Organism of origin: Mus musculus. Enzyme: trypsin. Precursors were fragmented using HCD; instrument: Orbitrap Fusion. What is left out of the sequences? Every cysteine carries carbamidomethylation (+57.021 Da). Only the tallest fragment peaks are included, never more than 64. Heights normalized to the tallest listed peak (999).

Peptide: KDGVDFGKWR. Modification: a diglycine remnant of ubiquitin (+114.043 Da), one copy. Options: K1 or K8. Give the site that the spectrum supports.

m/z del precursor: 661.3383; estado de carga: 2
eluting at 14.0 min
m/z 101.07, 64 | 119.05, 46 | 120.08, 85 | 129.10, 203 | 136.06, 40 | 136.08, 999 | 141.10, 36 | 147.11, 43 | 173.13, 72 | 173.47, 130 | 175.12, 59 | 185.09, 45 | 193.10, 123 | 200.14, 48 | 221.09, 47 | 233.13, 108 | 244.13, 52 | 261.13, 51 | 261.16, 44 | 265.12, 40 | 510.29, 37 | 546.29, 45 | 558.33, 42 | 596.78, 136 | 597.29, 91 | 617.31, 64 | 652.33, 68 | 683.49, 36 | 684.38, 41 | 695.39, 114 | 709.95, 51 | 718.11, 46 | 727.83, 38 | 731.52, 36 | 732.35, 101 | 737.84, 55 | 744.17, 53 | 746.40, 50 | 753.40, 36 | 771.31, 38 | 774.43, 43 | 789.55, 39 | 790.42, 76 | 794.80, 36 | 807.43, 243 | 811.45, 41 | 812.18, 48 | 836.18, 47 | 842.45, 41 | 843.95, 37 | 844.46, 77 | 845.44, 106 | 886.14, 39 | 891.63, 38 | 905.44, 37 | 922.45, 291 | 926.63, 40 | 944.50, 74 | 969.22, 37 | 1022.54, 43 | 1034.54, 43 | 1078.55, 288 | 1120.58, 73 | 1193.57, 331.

Checked against y6 at 922.45, y8 at 1078.55 and y9 at 1193.57: K8 fits, no fit for K1. The modification is assigned to K8: KDGVDFGK(gg)WR.

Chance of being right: 0.98
Fragment annotation: 175.12 y1, 807.43 y5, 922.45 y6, 1078.55 y8, 1193.57 y9, 597.29 y9²⁺, 244.13 b2, 652.33 p-H2O²⁺, 120.08 imm F